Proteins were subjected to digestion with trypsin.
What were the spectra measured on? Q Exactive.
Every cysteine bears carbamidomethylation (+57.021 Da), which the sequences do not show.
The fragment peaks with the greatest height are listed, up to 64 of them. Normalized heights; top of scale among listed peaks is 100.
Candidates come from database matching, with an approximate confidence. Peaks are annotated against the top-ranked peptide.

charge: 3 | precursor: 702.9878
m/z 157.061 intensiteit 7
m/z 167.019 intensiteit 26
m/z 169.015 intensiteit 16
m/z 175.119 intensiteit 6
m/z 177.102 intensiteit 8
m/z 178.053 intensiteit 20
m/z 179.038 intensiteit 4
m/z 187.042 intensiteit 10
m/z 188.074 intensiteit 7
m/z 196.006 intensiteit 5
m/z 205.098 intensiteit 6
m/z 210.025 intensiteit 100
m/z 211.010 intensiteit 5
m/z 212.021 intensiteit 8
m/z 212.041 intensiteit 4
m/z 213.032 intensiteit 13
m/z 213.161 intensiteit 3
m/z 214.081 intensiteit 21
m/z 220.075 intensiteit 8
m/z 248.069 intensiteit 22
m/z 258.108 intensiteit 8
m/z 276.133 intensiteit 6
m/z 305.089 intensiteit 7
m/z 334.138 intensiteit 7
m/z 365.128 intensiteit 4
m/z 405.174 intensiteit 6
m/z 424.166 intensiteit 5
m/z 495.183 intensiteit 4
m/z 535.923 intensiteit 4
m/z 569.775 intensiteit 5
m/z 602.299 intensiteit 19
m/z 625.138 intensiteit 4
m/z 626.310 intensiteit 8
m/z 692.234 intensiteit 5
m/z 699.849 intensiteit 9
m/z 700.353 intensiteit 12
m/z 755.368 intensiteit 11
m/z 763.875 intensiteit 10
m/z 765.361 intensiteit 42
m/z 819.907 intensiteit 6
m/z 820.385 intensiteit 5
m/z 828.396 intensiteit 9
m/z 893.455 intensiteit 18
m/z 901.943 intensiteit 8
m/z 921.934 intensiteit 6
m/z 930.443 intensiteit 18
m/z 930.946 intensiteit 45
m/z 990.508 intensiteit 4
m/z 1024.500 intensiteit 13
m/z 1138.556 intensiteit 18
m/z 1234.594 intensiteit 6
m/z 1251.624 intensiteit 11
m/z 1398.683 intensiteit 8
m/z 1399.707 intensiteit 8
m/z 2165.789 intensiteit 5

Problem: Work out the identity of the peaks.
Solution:
- y1, 175.12
- internal GF-CO, 177.10
- internal GF, 205.10
- a2, 220.08
- b2, 248.07
- internal EQ, 258.11
- internal QF, 276.13
- b3, 305.09
- internal GFE, 334.14
- internal CGF, 365.13
- internal FEQ, 405.17
- y9(2+), 569.78
- y5, 602.30
- y10(2+), 626.31
- b6-NH3, 692.23
- y11(2+), 699.85
- y11(2+) 13C, 700.35
- y12-NH3(2+), 755.37
- y12(2+), 763.88
- y6, 765.36
- y13(2+), 828.40
- y7, 893.46
- y14(2+), 901.94
- y15-NH3(2+), 921.93
- y15(2+), 930.44
- y8, 1024.50
- y9, 1138.56
- y10-NH3, 1234.59
- y10, 1251.62
- y11, 1398.68

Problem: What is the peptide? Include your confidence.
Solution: {"SCGFEQFLNMKYGNQQR": 0.99}